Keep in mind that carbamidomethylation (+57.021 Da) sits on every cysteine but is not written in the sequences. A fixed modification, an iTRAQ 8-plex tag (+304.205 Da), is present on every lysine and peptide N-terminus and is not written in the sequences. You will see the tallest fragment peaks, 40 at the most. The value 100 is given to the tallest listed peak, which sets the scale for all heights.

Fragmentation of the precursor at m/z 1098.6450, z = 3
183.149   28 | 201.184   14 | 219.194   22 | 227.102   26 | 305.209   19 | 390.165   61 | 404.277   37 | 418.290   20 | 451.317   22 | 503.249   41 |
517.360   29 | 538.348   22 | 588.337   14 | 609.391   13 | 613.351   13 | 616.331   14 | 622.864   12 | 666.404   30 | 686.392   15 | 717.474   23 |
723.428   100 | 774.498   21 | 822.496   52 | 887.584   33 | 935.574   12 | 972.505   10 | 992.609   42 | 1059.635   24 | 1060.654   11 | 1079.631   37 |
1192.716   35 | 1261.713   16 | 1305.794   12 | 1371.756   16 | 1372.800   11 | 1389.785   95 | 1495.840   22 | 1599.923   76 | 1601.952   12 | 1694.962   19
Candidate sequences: {"VISLGIGDTTQPIPEYILSGLVGGASK": "90%"}
PTMs: only the fixed ones | Elemental formula: C135[13C]14H249N35[15N]2O45 | Calculated mass: 3292.8744 Da | Precursor error: +11.8 ppm | Share of listed intensity explained: 82% | Protein match: LL-diaminopimelate aminotransferase (PTTT1_LOCUS19974, A0A8J9T4L1) | Location: 73-99 | Neutral mass: 3292.913 Da | Order not shown by the fragments: S3-L4, G7-D8, P12-I13, P14-Y16
Labelled peaks: y5 723.428, b11 1389.785, b13 1599.923, int(PEY) 390.165, y6 822.496, y8 992.609, int(IPEY) 503.249, y9 1079.631, b1 404.277, y10 1192.716, b6 887.584, y4 666.404, b2 517.360, int(PE) 227.102, b8 1059.635, b4 717.474, y2 538.348, y1 451.317, b5 774.498, tag ion 305.209, y14 1694.962, b11-H2O 1371.756, b10 1261.713, int(PEYIL) 616.331, y3 609.391, y11 1305.794, y7 935.574

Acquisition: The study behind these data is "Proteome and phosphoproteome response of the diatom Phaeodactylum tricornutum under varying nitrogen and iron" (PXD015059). Sample source (organism): Phaeodactylum tricornutum. The protease used was trypsin. What were the spectra measured on? LTQ Orbitrap Velos.